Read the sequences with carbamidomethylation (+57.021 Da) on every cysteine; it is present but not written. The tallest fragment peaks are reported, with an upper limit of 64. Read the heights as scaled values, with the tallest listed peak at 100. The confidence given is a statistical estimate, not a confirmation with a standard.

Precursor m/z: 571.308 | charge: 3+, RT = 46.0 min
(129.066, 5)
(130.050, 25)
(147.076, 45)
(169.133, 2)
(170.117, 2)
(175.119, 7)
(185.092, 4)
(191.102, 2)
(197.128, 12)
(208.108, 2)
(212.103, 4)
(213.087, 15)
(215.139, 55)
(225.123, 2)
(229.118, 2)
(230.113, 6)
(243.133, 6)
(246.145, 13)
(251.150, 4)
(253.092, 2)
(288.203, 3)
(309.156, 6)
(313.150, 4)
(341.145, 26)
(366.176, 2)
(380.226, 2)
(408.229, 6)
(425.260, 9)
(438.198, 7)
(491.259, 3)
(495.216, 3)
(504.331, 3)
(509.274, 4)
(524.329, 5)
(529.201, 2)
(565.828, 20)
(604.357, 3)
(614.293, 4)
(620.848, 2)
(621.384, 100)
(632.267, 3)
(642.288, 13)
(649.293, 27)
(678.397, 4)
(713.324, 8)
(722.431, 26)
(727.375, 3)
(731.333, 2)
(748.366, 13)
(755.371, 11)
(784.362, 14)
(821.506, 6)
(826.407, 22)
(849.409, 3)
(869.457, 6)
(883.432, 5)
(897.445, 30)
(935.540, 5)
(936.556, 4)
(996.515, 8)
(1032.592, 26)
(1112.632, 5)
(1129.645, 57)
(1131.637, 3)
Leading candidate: EIPDQPPNVTPVHLR [99%]
Modifications: none | Theoretical neutral mass: 1710.9053 Da | Cleavages seen: 11 of 14 | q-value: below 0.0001 | Source protein: NADH-ubiquinone oxidoreductase (SMACR_05997, A0A8S8ZY97) | Protein's organism: Sordaria macrospora | Measured neutral mass: 1710.902 Da | Order taken from the database: E1-I2, P3-Q5
Ions assigned: y(1) (175.119); y(2) (288.203); y(3) (425.260); y(4) (524.329); y(5) (621.384); y(6) (722.431); y(7) (821.506); y(8) (935.540); y(9) (1032.592); y(10) (1129.645); b(2) (243.133); y(5)-17 (604.357); y(11)-17^2 (620.848); b(2)-18 (225.123); a(2) (215.139); int(PV-28) (169.133); int(PD-28) (185.092); int(PV) (197.128); int(PN) (212.103); int(PD) (213.087); int(HL) (251.150); int(PPN) (309.156); int(PDQ) (341.145); int(PDQP) (438.198); int(PPNVT) (509.274); int(PDQPPN) (649.293)

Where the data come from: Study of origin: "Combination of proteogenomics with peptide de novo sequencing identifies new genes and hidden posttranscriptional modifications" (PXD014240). organism=Sordaria macrospora. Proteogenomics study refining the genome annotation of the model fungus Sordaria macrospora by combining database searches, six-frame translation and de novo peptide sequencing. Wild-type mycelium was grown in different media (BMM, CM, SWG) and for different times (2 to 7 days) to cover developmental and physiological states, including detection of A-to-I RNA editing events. Sample conditions: strain: R19027 (wild type); genotype: wild type; genome: PRJNA391581; material: mycelium; time: 7 days; medium: BMM liquid medium; method: trypsin digestion, pH 8. Enzymatic digestion was performed using trypsin.